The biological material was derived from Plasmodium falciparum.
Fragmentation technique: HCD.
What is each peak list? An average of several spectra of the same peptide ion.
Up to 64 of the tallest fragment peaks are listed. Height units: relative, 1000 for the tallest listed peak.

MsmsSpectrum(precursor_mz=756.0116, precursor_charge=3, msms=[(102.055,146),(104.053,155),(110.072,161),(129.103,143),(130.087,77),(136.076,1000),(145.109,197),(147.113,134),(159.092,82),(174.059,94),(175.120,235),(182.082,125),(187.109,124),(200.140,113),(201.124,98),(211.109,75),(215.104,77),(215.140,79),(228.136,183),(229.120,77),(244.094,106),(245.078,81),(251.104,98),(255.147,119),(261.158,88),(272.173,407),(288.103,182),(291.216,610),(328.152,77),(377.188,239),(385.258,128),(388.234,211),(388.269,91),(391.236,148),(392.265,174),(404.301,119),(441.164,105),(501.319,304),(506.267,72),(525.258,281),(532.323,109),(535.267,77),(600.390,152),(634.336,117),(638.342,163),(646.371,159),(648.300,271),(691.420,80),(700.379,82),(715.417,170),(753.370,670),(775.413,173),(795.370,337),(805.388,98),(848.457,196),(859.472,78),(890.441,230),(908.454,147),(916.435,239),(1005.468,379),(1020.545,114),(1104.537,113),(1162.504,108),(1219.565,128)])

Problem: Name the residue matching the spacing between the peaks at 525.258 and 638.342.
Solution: The distance between the peaks is 113.084, which fits the residue mass of leucine or isoleucine (L/I), 113.084.

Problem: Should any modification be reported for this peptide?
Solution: Yes, modified as follows: an iTRAQ 4-plex tag on the N-terminus.

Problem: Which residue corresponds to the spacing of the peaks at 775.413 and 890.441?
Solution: With a residue mass of 115.027, aspartate (D) matches the gap of 115.028.

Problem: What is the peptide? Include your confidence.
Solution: (+144.10)-HNEIDYMDVDDENFLPR
Probability correct: 0.99
Other possibilities: nothing close

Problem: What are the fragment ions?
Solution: {"immonium E": 102.055, "immonium M": 104.053, "immonium H": 110.072, "immonium Y": 136.076, "cleaved tag": 145.109, "y1": 175.120, "int. DV-CO": 187.109, "int. ID-CO": 201.124, "int. DV": 215.104, "int. ID": 229.120, "int. NE": 244.094, "int. DE": 245.078, "y2-NH3": 255.147, "int. FL": 261.158, "y2": 272.173, "b5++": 377.188, "y3": 385.258, "b3": 525.258, "y4": 532.323, "b4": 638.342, "y5": 646.371, "b5": 753.370, "y6": 775.413, "y7": 890.441, "b6": 916.435, "y8": 1005.468, "y9": 1104.537, "b8": 1162.504, "y10": 1219.565}

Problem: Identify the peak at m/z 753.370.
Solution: That peak, m/z 753.370, is b5: the first 5 residues (HNEID), charge 1+.

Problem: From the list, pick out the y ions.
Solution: y1, y2, y3, y4, y5, y6, y7, y8, y9 and y10.